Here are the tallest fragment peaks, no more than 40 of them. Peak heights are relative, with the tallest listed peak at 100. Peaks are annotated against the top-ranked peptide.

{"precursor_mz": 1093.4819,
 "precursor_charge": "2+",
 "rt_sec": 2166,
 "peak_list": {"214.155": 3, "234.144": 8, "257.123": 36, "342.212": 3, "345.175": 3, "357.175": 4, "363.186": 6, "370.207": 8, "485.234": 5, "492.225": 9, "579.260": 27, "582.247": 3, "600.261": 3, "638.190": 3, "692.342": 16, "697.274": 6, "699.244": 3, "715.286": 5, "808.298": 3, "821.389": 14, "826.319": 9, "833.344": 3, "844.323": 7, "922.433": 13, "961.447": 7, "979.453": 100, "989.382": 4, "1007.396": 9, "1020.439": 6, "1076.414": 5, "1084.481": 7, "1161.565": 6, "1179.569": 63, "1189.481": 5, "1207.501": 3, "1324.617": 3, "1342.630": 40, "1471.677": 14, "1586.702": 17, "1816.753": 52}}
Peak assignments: y2 at 234.144, y3 at 363.186, y4 at 492.225, y5 at 579.260, y6 at 692.342, y7 at 821.389, y8 at 922.433, y9 at 979.453, y11 at 1179.569, y12 at 1342.630, y13 at 1471.677, y14 at 1586.702, y16 at 1816.753, b3 at 257.123, b4 at 370.207, b5 at 485.234, b6 at 600.261, b7 at 715.286, b8 at 844.323, b9 at 1007.396, b11 at 1207.501, y3-H2O at 345.175, y9-H2O at 961.447, y11-H2O at 1161.565, y12-H2O at 1324.617, y18-H2O++ at 1020.439, b6-H2O at 582.247, b7-H2O at 697.274, b8-H2O at 826.319, b9-H2O at 989.382, b10-H2O at 1076.414, a4 at 342.212, p-H2O++ at 1084.481, int(QID) at 357.175
Putative peptide: GAQIDDDEYSIGTELSEESK (very high)
Modified residues: none | Calculated monoisotopic mass: 2184.9546 Da | Precursor mass error: -2.5 ppm | Share of listed intensity explained: 96% | Backbone bonds with an ion: 15 of 19 | Neutral mass: 2184.949 Da

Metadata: Derived from Arabidopsis thaliana. Affinity purification coupled to mass spectrometry in Arabidopsis cell suspension cultures was used to define the composition of the outer kinetochore KMN complex in plants. DSN1, CSM1 (N- and C-terminal GSrhino fusions) and KNL1 (N-terminal fusion) served as baits, each purified in triplicate. Interactors were filtered against a large control AP-MS dataset of non-related baits. Recorded for this sample: material: cell suspension culture; extract: GSrhino affinity purification, on-bead digest. Digest: trypsin. For these measurements the instrument was Q Exactive.